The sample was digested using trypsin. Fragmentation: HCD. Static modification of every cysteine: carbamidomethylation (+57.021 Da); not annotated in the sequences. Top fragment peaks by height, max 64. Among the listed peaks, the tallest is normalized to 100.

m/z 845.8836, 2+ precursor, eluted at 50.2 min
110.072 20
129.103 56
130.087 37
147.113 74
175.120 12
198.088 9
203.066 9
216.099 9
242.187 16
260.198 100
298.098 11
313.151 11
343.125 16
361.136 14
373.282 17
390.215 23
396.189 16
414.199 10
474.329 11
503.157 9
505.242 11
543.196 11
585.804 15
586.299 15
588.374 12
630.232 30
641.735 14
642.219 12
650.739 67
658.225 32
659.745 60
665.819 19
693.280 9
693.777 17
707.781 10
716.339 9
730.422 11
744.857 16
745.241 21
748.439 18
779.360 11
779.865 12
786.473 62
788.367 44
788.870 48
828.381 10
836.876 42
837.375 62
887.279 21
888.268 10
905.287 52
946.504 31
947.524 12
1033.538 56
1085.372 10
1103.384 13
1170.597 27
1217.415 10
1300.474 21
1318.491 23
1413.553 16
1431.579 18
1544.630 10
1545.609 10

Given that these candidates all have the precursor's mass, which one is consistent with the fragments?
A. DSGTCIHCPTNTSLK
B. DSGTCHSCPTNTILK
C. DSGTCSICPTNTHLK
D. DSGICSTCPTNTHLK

Select B (DSGTCHSCPTNTILK). b and y ions matched to peaks: 12 for A, 22 for B, 12 for C and 8 for D.

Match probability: 99%
Fragment annotation:
110.072 → Imm-H
129.103 → y1-18
130.087 → y1-17
147.113 → y1
198.088 → int. TN-18
203.066 → b2
216.099 → int. TN
242.187 → y2-18
260.198 → y2
298.098 → int. CH
313.151 → int. PTN
343.125 → b4-18
361.136 → b4
373.282 → y3
414.199 → int. PTNT
474.329 → y4
503.157 → b5-18
543.196 → b10-18(2+)
585.804 → y10(2+)
588.374 → y5
630.232 → a6
650.739 → b12-18(2+)
658.225 → b6
659.745 → b12(2+)
665.819 → y11(2+)
707.781 → b13-17(2+)
716.339 → y12(2+)
744.857 → y13(2+)
779.360 → y14-18(2+)
779.865 → y14-18(2+) 13C
786.473 → y7
788.367 → y14(2+)
788.870 → y14(2+) 13C
836.876 → p-18(2+)
837.375 → p-17(2+)
887.279 → b8-18
905.287 → b8
946.504 → y8
1033.538 → y9
1085.372 → b10-18
1103.384 → b10
1170.597 → y10
1300.474 → b12-18
1318.491 → b12
1413.553 → b13-18
1431.579 → b13